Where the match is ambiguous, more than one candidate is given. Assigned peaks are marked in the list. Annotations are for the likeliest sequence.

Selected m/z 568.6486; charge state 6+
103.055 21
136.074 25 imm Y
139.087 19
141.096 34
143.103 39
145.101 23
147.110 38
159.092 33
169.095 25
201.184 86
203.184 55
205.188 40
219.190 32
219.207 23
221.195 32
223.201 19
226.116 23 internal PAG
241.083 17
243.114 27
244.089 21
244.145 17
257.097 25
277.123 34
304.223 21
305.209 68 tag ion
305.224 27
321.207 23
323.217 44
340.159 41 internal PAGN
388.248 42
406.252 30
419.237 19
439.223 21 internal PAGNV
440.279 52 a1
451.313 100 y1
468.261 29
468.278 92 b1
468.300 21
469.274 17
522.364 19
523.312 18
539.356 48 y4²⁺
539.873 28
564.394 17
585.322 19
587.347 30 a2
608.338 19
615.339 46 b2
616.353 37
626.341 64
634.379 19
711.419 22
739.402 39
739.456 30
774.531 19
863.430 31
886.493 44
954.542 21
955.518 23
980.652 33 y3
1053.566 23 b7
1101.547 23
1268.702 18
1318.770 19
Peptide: (itraq8)-YFPAGNVVNQGFFEENVLPPK(itraq8)K(itraq8) (strong)
Modifications: an iTRAQ 8-plex tag on the N-terminus, an iTRAQ 8-plex tag on K21 and an iTRAQ 8-plex tag on K22
Elemental formula: C139[13C]21H244N37[15N]3O41
Calculated monoisotopic mass: 3405.8853 Da
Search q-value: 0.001
Order not shown by the fragments: P3-V7, V8-L18, P20-K21

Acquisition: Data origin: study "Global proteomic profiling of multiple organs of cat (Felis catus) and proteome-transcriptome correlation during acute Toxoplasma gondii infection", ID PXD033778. The biological source of the sample is Felis catus. Cleaved with trypsin. Instrument: TripleTOF 5600.